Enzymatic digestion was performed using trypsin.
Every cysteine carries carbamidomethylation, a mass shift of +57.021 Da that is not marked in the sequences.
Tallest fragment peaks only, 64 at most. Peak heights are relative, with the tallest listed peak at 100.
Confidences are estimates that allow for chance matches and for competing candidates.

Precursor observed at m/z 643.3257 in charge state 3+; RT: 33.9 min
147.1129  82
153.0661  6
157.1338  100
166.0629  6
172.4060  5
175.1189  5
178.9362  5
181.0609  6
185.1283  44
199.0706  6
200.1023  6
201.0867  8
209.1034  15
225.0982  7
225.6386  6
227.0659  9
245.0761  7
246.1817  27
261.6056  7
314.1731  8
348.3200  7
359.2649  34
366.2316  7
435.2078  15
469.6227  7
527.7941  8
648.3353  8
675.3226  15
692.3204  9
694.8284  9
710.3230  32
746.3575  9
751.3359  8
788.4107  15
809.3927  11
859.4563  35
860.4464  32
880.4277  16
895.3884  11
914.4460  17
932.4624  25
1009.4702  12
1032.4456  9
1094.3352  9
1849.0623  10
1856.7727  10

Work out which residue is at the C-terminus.
Lysine, written K.

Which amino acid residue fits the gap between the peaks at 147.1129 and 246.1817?
The peaks are 99.0688 apart, matching valine (V) with residue mass 99.0684.

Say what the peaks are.
147.1129 y1 +K; 246.1817 y2 +V; 359.2649 y3 +L; 788.4107 y7; 859.4563 y8 +A; 185.1283 b2 +AL; 314.1731 b3 +E; 675.3226 b6 +SHH; 746.3575 b7 +A; 932.4624 b9 +SV; 914.4460 b9-H2O; 157.1338 a2; 201.0867 AE internal; 209.1034 HA internal; 225.0982 SH internal

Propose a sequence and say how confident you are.
ALESHHASVHAEANDLVK
Reliability: 0.99
Could also be: nothing close

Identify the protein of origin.
Hemolysin (AM496_06420, A0ABD4B4R5, Helicobacter pylori), residues 363 to 380 (other genes whose proteins hold it: 37).

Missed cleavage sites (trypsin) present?
No.

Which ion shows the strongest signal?
The peak at m/z 157.1338 comes from a2, that is, the first 2 residues (AL), charge 1+, minus CO.